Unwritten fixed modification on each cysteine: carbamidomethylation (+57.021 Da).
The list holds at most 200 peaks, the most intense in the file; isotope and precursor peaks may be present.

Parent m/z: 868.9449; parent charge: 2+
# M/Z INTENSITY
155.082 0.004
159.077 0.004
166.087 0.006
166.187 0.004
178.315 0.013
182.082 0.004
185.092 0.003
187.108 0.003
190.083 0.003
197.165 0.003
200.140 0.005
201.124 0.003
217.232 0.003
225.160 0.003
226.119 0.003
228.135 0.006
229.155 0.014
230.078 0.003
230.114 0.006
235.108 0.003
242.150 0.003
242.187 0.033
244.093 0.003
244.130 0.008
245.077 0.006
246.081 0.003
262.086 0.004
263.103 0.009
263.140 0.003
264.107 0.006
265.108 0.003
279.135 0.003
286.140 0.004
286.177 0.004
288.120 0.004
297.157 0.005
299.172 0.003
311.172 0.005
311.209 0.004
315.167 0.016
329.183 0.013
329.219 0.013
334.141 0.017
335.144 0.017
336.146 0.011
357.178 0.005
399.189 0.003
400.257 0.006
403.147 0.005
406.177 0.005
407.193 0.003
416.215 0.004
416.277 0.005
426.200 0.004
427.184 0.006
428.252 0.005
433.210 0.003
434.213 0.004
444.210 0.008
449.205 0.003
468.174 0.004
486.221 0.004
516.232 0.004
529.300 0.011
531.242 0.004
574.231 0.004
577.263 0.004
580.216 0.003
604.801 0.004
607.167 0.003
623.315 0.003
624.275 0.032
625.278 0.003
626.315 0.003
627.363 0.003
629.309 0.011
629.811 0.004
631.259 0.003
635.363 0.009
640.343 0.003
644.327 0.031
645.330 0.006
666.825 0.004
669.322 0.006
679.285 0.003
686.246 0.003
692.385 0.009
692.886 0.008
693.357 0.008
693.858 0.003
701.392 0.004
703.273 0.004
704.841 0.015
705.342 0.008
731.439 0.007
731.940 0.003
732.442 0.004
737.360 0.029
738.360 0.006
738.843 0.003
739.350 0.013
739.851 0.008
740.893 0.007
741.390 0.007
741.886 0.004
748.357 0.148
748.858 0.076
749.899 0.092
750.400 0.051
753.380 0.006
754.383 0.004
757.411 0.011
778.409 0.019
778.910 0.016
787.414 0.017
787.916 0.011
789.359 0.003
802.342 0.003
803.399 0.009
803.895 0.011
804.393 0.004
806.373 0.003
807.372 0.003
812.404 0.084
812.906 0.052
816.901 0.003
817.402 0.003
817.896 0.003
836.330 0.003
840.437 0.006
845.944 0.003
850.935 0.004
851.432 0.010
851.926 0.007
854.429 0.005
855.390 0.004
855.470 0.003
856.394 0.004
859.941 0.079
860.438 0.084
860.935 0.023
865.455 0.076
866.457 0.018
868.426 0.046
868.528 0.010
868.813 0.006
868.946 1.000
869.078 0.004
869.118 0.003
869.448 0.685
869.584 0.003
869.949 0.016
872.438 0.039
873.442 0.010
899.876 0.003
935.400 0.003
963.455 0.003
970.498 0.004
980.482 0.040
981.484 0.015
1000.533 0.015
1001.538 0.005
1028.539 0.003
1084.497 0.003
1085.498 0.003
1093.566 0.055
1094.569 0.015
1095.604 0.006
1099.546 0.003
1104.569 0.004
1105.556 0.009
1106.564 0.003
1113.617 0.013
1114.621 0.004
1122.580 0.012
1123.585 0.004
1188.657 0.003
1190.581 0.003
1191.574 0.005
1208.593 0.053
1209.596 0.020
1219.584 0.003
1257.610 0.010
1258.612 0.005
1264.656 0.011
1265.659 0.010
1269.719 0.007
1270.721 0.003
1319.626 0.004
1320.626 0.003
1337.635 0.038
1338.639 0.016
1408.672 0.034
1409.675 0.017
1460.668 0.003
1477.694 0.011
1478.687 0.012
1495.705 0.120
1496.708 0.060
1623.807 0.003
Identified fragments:
y1 +Y	182.082
y4 +NDG	468.174
y5 +R	624.275
y6 +L	737.360
y7 +K	865.455
y8 +D	980.482
y9 +L	1093.566
y10 +D	1208.593
y10²⁺	604.801
y11 +E	1337.635
y11²⁺	669.322
y12 +A	1408.672
y12²⁺	704.841
y13 +S	1495.705
y13²⁺	748.357
y14 +K	1623.807
y14²⁺	812.404
b2 +IK	242.187
b3 +S	329.219
b4 +A	400.257
b5 +E	529.300
b6 +D	644.327
b7 +L	757.411
b8 +D	872.438
b9 +K	1000.533
b10 +L	1113.617
b11 +R	1269.719
b11²⁺	635.363
b12²⁺ +N	692.385
b13²⁺ +D	749.899
b14²⁺ +G	778.409
y8-NH3	963.455
y10-H2O	1190.581
y10-NH3	1191.574
y11-H2O	1319.626
y13-H2O	1477.694
y13-NH3	1478.687
y13-H2O²⁺	739.350
y14-H2O²⁺	803.399
y14-NH3²⁺	803.895
b2-NH3	225.160
b3-H2O	311.209
b6-H2O	626.315
b8-H2O	854.429
b10-H2O	1095.604
b13-H2O²⁺	740.893
b13-NH3²⁺	741.390
precursor-H2O²⁺	859.941
precursor²⁺	868.946
int(SA)	159.077
int(ND)	230.078
int(DK)	244.130
int(ED)	245.077
int(SAE)	288.120
int(SAED)	403.147
int(KSAE)	416.215
y5 M+1	625.278
b6 M+1	645.330
b12²⁺ M+1	692.886
y12²⁺ M+1	705.342
y6 M+1	738.360
y13-H2O²⁺ M+1	739.851
b13-NH3²⁺ M+1	741.886
y13²⁺ M+1	748.858
b13²⁺ M+1	750.400
b14²⁺ M+1	778.910
y14-NH3²⁺ M+1	804.393
y14²⁺ M+1	812.906
precursor-H2O²⁺ M+1	860.438
precursor-H2O²⁺ M+2	860.935
y7 M+1	866.457
precursor²⁺ M+1	869.448
precursor²⁺ M+2	869.949
b8 M+1	873.442
y8 M+1	981.484
b9 M+1	1001.538
y9 M+1	1094.569
b10 M+1	1114.621
y10 M+1	1209.596
b11 M+1	1270.721
y11-H2O M+1	1320.626
y11 M+1	1338.639
y12 M+1	1409.675
y13 M+1	1496.708
Candidate sequences:
* IKSAEDLDKLRNDGY (99%)
Error: +0.7 ppm; Explained intensity: 85%; Cleavages seen: 14 of 14; Residues the ladder does not order: none

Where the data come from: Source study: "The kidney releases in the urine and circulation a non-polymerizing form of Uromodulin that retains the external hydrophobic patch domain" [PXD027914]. Organism: Homo sapiens. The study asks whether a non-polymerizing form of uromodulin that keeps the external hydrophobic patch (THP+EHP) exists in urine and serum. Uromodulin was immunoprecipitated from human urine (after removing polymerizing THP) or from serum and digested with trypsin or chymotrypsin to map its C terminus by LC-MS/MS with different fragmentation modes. Sample conditions: method: Orbitrap Fusion Lumos, chymotrypsin digest, EThcD. Protease for the digest: chymotrypsin. The spectra were recorded with HCD fragmentation.